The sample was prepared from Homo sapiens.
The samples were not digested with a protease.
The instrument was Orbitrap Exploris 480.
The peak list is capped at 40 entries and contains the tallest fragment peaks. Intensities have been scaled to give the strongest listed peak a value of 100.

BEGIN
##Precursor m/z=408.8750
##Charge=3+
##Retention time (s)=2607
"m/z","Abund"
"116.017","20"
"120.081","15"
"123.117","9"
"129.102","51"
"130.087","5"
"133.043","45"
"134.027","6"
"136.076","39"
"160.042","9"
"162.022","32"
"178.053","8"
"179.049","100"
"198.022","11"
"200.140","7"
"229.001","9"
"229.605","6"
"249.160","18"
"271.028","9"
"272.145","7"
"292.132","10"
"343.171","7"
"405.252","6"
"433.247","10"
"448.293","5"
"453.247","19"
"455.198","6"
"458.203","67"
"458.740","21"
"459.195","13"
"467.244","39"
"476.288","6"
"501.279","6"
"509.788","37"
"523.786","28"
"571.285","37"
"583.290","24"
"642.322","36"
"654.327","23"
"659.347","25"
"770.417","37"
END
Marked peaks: y1 = 179.049, y2 = 292.132, y3 = 455.198, y4 = 583.290, y5 = 654.327, b3 = 343.171, b4 = 458.203, b4 2+ = 229.605, b5 = 571.285, b6 = 642.322, b7 = 770.417, b8 2+ = 467.244, b9 2+ = 523.786, internal AK = 200.140, internal KYI = 405.252, internal LAKY = 476.288, immonium C(cam) = 133.043, immonium Y = 136.076
Best candidate: DRADLAKYIC[+57.0215]
Certainty: almost certain, 99%
Modifications: carbamidomethylation on C10
Precursor mass error: +5.1 ppm
Explained intensity: 60%
Bonds covered: 7 of 9
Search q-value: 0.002
Neutral mass: 1223.603 Da
Residues the ladder does not order: D1-A3